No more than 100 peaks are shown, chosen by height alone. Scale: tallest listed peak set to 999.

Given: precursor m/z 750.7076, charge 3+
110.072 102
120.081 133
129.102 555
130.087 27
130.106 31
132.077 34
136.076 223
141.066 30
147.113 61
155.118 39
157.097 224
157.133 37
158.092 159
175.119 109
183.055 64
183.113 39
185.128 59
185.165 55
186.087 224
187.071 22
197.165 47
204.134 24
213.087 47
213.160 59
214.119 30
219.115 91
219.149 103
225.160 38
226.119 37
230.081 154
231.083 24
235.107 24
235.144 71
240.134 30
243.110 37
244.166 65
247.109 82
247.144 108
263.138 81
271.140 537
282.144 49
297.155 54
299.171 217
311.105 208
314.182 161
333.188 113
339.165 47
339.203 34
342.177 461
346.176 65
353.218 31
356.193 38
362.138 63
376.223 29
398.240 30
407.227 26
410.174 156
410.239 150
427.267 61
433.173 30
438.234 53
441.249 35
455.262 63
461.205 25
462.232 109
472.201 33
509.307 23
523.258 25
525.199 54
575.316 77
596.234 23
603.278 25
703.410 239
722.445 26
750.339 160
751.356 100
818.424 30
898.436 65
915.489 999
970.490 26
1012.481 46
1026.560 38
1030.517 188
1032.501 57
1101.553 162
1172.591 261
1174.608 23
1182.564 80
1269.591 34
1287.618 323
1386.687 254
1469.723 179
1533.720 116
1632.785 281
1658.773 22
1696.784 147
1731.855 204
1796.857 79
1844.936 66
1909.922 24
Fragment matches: 129.10 -> a2 | 130.11 -> a2 M+1 | 136.08 -> Y immonium | 157.10 -> b2 | 157.13 -> internal AI-CO | 158.09 -> y1-NH3 | 175.12 -> y1 | 185.13 -> internal AI | 185.17 -> internal IV-CO | 186.09 -> internal NA | 187.07 -> internal DA | 213.09 -> internal DP | 213.16 -> internal IV | 214.12 -> internal VN | 219.12 -> internal M(+15.99)V-CO | 235.14 -> internal VY-CO | 247.11 -> internal M(+15.99)V | 263.14 -> internal VY | 271.14 -> b3 | 299.17 -> internal NAI | 311.11 -> internal YM(+15.99) | 314.18 -> a4 | 333.19 -> y3 | 342.18 -> b4 | 362.14 -> internal M(+15.99)VD | 376.22 -> internal IVY | 398.24 -> internal VNAI | 410.17 -> internal VYM(+15.99) | 427.27 -> a5 | 433.17 -> internal M(+15.99)VDA | 438.23 -> b5-NH3 | 455.26 -> b5 | 462.23 -> y4 | 523.26 -> internal IVYM(+15.99) | 525.20 -> internal YM(+15.99)VD | 575.32 -> y5 | 703.41 -> y6 | 898.44 -> y16++ | 915.49 -> y8 | 1030.52 -> y9 | 1101.55 -> y10 | 1172.59 -> y11 | 1287.62 -> y12 | 1386.69 -> y13 | 1469.72 -> y14-CH4SO | 1533.72 -> y14 | 1632.79 -> y15-CH4SO | 1658.77 -> b16-NH3 | 1696.78 -> y15 | 1731.86 -> y16-CH4SO | 1844.94 -> y17-CH4SO
Best hit: GVNAIVYM(+15.99)VDAADPDKIEASR (secure)
Calculated monoisotopic mass: 2249.0998 Da | Matched intensity: 76% | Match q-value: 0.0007 | Measured neutral mass: 2249.101 Da

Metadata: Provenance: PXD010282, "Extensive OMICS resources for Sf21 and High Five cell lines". Species in the dataset: Spodoptera frugiperda and Trichoplusia ni. Peptides were produced with trypsin as the protease. Multiply charged fragments may be listed at their singly charged m/z, since the data were charge-deconvoluted.